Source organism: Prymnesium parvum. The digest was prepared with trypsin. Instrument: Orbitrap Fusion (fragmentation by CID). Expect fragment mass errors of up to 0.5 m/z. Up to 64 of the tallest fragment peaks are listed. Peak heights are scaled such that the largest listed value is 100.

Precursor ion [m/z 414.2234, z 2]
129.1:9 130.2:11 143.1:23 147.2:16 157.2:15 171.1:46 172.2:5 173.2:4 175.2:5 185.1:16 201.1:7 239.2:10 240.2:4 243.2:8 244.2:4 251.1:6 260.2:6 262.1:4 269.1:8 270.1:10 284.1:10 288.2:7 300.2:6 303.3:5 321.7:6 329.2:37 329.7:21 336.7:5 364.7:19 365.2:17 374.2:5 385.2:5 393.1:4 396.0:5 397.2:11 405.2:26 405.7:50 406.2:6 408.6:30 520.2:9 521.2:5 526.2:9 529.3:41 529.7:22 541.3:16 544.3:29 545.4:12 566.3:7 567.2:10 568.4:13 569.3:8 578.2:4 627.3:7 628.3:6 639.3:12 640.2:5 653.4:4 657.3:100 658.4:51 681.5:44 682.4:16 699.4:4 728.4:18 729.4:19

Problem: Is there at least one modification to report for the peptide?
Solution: No.

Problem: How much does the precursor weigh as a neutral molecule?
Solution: 826.432 Da. Working: subtract the proton mass 1.00728 from the m/z, then multiply by 2.

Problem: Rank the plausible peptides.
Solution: VALEMHK
Match confidence: 98%
Alternatives: none

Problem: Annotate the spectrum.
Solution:
- y(1)-18, 129.1
- y(1)-17, 130.2
- a(2), 143.1
- y(1), 147.2
- b(2), 171.1
- y(2) or b(3), 284.1
- y(5)^2+, 329.2
- y(6)^2+, 364.7
- y(3)-18, 397.2
- precursor-18^2+, 405.2
- b(5)-18 or y(4)-18, 526.2
- y(4) or b(5), 544.3
- y(5)-18, 639.3
- y(5)-18 isotope, 640.2
- a(6), 653.4
- y(5), 657.3
- y(5) isotope, 658.4
- b(6), 681.5
- b(6) isotope, 682.4
- y(6), 728.4

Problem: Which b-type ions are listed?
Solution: b2 and b6.

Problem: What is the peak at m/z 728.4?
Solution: m/z 728.4 is assigned as y(6), that is, the last 6 residues (ALEMHK), charge 1+.

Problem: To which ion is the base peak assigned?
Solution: m/z 657.3: y(5), the last 5 residues (LEMHK), charge 1+.